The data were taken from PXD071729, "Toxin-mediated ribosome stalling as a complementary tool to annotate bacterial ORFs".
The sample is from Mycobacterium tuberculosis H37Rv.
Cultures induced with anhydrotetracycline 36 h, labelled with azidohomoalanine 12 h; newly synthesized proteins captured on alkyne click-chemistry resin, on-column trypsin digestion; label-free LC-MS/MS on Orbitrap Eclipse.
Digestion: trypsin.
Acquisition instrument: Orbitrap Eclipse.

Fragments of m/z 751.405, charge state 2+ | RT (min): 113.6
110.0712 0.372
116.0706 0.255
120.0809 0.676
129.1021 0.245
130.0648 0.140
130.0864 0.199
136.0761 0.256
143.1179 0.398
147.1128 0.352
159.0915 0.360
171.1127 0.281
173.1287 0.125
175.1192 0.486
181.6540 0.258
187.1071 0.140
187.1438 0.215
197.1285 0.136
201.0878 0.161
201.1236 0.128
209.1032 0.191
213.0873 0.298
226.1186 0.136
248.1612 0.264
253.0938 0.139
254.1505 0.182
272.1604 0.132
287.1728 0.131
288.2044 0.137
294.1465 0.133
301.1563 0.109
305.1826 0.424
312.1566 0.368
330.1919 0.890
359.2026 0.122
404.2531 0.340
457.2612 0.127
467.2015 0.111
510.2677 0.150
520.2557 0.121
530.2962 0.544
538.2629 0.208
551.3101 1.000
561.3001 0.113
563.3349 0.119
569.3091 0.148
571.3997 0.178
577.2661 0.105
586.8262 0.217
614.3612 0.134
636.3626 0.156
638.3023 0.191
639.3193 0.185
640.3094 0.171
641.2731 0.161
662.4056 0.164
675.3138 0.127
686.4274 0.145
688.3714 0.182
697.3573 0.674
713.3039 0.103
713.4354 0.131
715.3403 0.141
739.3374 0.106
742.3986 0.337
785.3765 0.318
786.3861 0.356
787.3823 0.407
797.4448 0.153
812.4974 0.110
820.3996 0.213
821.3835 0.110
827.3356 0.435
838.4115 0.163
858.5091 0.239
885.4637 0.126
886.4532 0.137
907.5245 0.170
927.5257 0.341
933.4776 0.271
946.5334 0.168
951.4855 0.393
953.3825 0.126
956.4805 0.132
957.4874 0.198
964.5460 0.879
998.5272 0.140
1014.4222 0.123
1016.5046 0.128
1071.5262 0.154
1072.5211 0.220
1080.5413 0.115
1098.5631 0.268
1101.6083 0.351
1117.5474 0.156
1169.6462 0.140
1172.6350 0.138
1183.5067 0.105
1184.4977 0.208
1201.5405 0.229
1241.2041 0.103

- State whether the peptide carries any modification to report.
  No reportable modification.

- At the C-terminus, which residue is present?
  Lysine, K.

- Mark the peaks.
  147.1128	y1 +K
248.1612	y2 +T
305.1826	y3 +G
404.2531	y4 +V
907.5245	y9
964.5460	y10 +G
1101.6083	y11 +H
1172.6350	y12 +A
586.8262	y12^2
636.3626	y13^2 +V
538.2629	b5
739.3374	b8 +GGS
838.4115	b9 +V
951.4855	b10 +L
1098.5631	b11 +F
129.1021	y1-H2O
130.0864	y1-NH3
287.1728	y3-H2O
946.5334	y10-H2O
213.0873	b2-H2O
312.1566	b3-H2O
520.2557	b5-H2O
577.2661	b6-H2O
820.3996	b9-H2O
933.4776	b10-H2O
1080.5413	b11-H2O
510.2677	a5
742.3986	p-H2O^2
254.1505	int(TVA-H2O)
272.1604	int(TVA)
110.0712	Imm-H
120.0809	Imm-F

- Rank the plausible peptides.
  ETVAHGGSVLFVGTK
Estimated confidence: very high, 99%
Probably co-isolated: FADELDVVLAAPSR (2+), giving y1 175.1192, y3 359.2026, y6 614.3612, y7 713.4354, y8 812.4974, y9 927.5257